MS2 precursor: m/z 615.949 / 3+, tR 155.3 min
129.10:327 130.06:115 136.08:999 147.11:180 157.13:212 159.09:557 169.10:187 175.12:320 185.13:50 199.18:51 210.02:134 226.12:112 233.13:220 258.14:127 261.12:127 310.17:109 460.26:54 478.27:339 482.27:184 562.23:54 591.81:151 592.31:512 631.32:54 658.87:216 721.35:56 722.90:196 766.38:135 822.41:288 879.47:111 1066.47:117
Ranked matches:
- IGYPYWDETENPAYK (high, 99%)
Theoretical neutral mass: 1844.8257 Da
Explained intensity: 66%
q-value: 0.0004
Protein: L-threonine dehydratase (ilvA-II, Q88CN1)
Precursor neutral mass: 1844.825 Da
Peaks accounted for: 129.10 is y1-H2O, 136.08 is imm. Y, 147.11 is y1, 159.09 is imm. W, 169.10 is int. PA, 233.13 is int. YP-CO, 261.12 is int. YP, 310.17 is y2, 460.26 is y4-H2O, 478.27 is y4, 562.23 is int. PYWD, 592.31 is y5, 721.35 is y6, 822.41 is y7, 1066.47 is y9

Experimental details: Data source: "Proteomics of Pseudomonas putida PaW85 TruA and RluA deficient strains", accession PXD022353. The sample is from Pseudomonas putida KT2440. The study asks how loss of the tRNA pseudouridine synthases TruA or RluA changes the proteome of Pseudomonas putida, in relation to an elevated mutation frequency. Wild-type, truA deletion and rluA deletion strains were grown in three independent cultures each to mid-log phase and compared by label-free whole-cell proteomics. Enzymatic digestion was performed using trypsin. The spectra were recorded on LTQ Orbitrap XL.